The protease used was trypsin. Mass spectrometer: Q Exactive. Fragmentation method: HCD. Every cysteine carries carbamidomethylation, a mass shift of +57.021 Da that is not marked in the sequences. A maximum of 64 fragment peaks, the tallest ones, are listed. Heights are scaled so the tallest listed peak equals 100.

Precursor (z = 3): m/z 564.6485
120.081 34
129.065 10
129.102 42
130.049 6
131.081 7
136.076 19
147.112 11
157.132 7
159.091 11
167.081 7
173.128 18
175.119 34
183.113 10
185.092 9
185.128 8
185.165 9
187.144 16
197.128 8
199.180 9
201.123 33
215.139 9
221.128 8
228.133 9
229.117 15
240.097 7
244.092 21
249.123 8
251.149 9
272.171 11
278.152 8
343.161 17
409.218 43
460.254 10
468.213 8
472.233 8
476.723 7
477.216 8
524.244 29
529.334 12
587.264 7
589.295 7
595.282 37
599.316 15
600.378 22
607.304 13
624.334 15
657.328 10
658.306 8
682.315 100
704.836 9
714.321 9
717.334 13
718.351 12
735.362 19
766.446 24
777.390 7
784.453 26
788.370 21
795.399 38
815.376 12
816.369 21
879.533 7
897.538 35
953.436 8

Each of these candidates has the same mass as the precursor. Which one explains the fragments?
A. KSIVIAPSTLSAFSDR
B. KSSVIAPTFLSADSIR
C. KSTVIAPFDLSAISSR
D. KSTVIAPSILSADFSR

D (KSTVIAPSILSADFSR). Match counts for b and y ions: 6 for A, 2 for B, 3 for C and 9 for D.

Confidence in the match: confident, 99%
Fragment matches: y6 at 682.315, y3 at 409.218, y7 at 795.399, y5 at 595.282, b9 at 897.538, imm F at 120.081, y1 at 175.119, int. TV at 201.123, y4 at 524.244, b8 at 784.453, b8-H2O at 766.446, int. TV-CO at 173.128, b5 at 529.334, int. TV-H2O at 183.113, int. PS at 185.092, int. IA at 185.128, y7-H2O at 777.390, b9-H2O at 879.533, int. IA-CO at 157.132, int. PS-H2O at 167.081